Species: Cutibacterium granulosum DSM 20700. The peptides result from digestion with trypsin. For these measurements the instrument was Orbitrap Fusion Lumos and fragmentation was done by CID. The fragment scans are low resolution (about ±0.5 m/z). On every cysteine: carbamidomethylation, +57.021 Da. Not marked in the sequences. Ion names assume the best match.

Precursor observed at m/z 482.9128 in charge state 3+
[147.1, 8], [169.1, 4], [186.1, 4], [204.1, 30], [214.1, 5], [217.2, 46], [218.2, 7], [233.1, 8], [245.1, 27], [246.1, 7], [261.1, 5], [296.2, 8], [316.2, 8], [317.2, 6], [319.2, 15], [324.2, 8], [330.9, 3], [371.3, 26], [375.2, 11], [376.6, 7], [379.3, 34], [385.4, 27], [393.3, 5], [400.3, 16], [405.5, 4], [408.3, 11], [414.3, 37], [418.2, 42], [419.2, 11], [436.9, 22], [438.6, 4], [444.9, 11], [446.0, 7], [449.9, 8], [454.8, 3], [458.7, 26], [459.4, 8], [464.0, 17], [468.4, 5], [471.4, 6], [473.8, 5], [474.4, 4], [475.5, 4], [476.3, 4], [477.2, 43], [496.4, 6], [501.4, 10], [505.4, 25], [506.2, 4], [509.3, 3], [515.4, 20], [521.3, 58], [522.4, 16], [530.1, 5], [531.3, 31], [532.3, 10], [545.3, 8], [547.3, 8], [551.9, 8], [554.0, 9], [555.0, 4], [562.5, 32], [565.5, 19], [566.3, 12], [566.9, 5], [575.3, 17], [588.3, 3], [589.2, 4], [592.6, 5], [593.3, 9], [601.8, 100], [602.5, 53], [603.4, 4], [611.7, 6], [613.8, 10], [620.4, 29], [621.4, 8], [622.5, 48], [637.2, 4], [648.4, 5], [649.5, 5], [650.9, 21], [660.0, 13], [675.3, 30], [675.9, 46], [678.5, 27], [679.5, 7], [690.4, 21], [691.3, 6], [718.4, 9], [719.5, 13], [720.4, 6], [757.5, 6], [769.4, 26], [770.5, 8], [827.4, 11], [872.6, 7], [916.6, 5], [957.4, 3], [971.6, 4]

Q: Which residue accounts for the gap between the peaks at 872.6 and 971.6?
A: With a residue mass of 99.1, valine (V) matches the gap of 99.0.

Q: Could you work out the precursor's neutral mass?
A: Taking the proton mass 1.00728 off the m/z and then multiplying by 3 gives 1445.717 Da.

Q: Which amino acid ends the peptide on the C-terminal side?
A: K, lysine.

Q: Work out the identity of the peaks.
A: 147.1 = y1, 521.3 = y5, 620.4 = y6, 757.5 = y7, 379.3 = y7²⁺, 872.6 = y8, 436.9 = y8²⁺, 971.6 = y9, 675.3 = y12²⁺, 245.1 = b2, 316.2 = b3, 476.3 = b4, 575.3 = b5, 690.4 = b6, 827.4 = b7, 414.3 = b7²⁺, 464.0 = b8²⁺, 650.9 = b12²⁺, 217.2 = a2, 601.8 = y11²⁺ or b11²⁺, 477.2 = parent-H2O³⁺, 522.4 = y5 M+1, 621.4 = y6 M+1, 691.3 = b6 M+1

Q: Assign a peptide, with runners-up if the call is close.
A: PFACVDHVGFAVK
Assignment confidence: almost certain